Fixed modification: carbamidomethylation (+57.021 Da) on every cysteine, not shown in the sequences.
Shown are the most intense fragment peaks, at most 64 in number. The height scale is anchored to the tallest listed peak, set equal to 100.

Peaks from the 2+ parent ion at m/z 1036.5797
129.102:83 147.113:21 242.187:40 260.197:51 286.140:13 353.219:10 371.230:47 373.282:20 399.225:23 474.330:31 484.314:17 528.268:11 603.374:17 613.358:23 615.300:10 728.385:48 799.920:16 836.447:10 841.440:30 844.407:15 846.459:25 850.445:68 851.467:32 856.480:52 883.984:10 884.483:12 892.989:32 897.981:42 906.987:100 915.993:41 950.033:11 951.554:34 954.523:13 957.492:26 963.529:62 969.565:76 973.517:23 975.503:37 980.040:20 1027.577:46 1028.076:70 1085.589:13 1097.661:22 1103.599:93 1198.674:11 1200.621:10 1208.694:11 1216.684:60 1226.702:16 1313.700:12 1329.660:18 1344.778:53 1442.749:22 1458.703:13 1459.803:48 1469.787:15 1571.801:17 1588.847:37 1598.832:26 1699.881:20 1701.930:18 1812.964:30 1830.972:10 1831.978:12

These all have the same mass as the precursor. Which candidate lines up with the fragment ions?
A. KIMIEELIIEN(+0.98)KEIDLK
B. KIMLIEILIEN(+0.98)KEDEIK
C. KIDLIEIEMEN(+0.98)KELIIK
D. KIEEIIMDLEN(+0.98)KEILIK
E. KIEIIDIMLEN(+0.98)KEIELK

Option D.

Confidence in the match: 0.85
Runners-up: KIEIEIMDLEN(+0.98)KEILIK, probability 0.10
Peak identities for the first candidate:
| m/z | ion |
|---|---|
| 129.102 | y1-18 |
| 147.113 | y1 |
| 242.187 | b2 |
| 260.197 | y2 |
| 353.219 | b3-18 |
| 371.230 | b3 |
| 373.282 | y3 |
| 484.314 | int KEIL |
| 613.358 | b5 |
| 841.440 | b14-18^2+ |
| 850.445 | b14^2+ |
| 851.467 | y14^2+ |
| 897.981 | b15-18^2+ |
| 906.987 | b15^2+ |
| 915.993 | y15^2+ |
| 963.529 | b16^2+ |
| 969.565 | y8-18 |
| 1027.577 | prec-18^2+ |
| 1028.076 | prec-17^2+ |
| 1085.589 | b9 |
| 1329.660 | b11 |
| 1459.803 | y12 |
| 1699.881 | b14 |
| 1701.930 | y14 |
| 1812.964 | b15 |
| 1830.972 | y15 |
| 1831.978 | y15 isotope |